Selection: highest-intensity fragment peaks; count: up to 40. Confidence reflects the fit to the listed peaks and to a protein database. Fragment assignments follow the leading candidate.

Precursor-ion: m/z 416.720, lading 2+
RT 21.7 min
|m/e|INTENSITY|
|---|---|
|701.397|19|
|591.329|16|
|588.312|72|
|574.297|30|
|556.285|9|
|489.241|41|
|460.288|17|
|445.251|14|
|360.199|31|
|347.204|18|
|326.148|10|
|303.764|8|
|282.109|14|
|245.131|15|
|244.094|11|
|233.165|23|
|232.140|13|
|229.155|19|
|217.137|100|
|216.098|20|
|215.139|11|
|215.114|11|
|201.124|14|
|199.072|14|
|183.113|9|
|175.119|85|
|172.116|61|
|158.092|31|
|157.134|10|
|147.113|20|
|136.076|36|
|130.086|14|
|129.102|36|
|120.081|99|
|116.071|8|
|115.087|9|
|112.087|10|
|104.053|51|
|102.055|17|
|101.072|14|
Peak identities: y1+ +R = 175.119, y2+ +G = 232.140, y3+ +Q = 360.199, y4+ +E = 489.241, y5+ +V = 588.312, y6+ +L = 701.397, b2+ +ML = 245.131, y1-NH3+ = 158.092, y2-NH3+ = 215.114, a2+ = 217.137, imm Q = 101.072, imm E = 102.055, imm M = 104.053, imm R-NH3 = 112.087
Ranking:
- MLVEQGR (confidence 99%)
PTMs: none
Molecular formula: C34H61N11O11S
Calculated mass: 831.4273 Da
Cleavages seen: 6 of 6
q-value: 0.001
Source protein: Alpha-mannosidase (LManII, Q8IPB7)
Residues: 125-131
Order not fixed by the main ion series: none

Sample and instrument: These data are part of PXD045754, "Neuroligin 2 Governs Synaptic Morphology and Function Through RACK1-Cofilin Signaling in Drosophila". Species sampled: Drosophila melanogaster. The sample: extract: affinity pull-down. Digestion of the proteins employed trypsin. The instrument in this experiment was Q Exactive; ions were fragmented by HCD.